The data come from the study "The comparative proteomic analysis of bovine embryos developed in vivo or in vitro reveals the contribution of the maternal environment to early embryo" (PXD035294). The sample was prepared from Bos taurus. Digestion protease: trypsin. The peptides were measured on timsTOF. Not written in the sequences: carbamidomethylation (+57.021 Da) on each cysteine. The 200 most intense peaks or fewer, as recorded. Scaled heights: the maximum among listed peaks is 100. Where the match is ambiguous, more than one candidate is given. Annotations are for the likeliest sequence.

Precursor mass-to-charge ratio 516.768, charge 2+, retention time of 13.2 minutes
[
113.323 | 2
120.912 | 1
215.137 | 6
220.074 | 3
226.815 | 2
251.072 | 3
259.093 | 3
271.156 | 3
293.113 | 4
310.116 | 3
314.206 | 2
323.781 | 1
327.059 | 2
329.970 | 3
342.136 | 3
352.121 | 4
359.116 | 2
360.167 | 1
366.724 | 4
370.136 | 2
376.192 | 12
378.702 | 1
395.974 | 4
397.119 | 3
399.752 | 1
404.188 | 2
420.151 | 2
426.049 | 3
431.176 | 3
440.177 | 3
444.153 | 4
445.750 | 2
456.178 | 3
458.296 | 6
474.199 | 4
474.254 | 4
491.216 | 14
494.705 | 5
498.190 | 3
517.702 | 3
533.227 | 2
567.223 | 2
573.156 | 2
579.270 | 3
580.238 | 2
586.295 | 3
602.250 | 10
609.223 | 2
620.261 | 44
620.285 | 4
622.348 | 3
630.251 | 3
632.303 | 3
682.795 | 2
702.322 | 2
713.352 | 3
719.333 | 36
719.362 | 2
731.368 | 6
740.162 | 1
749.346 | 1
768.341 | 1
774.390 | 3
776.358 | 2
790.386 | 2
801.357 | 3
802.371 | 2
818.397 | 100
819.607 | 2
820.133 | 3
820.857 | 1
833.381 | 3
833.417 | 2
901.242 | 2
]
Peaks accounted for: 376.192 -> y3 +NRS, 491.216 -> y4 +D, 620.261 -> y5 +E, 719.333 -> y6 +V, 360.167 -> y6++, 818.397 -> y7 +V, 215.137 -> b2 +TI, 314.206 -> b3 +V, 602.250 -> y5-H2O, 359.116 -> int EDN
Assignment: TIVVEDNRS, 99%
Formula: C42H73N13O17; Backbone bonds with an ion: 5 of 8; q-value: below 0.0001; Organism: Bos taurus; Measured neutral mass: 1031.521 Da; Order not fixed by the main ion series: T1-I2, N7-S9